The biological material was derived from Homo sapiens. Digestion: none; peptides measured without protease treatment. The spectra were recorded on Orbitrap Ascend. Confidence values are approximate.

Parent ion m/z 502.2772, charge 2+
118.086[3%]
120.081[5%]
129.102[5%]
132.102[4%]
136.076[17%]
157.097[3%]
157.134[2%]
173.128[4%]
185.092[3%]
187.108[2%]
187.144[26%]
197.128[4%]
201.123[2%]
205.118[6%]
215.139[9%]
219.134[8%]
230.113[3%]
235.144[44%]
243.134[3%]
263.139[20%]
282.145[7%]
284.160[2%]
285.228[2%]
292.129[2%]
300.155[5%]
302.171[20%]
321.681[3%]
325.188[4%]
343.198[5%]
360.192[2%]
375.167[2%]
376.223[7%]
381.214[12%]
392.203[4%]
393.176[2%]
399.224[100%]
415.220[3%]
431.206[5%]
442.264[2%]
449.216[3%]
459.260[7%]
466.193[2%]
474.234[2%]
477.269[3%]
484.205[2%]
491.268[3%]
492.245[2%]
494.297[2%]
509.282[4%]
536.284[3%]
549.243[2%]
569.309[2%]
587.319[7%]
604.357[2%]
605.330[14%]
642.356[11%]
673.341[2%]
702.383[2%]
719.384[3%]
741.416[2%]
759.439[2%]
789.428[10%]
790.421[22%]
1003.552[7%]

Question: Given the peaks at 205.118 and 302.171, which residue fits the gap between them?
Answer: Subtraction gives 97.053, which matches the residue mass of proline (P) (97.053).

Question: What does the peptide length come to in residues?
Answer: 9 residues.

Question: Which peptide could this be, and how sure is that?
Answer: YVLTQPPSV
Assignment confidence: 99%

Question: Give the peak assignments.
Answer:
ion	m/z
y1	118.086
y2	205.118
y3	302.171
y4	399.224
y7	741.416
b2	263.139
b3	376.223
b4	477.269
b5	605.330
b6	702.383
y2-H2O	187.108
y3-H2O	284.160
y4-H2O	381.214
b4-H2O	459.260
b5-H2O	587.319
a2	235.144
parent	1003.552
internal-PS-CO	157.097
internal-PS	185.092
internal-TQ	230.113
internal-PPS	282.145
internal-LTQ-H2O	325.188
internal-LTQ	343.198
internal-VLTQ	442.264
immonium Y	136.076
Likely co-fragmented peptide: TLADLVHHV (2+), giving b2 215.139, y3 392.203, y5 604.357, y6 719.384, y7 790.421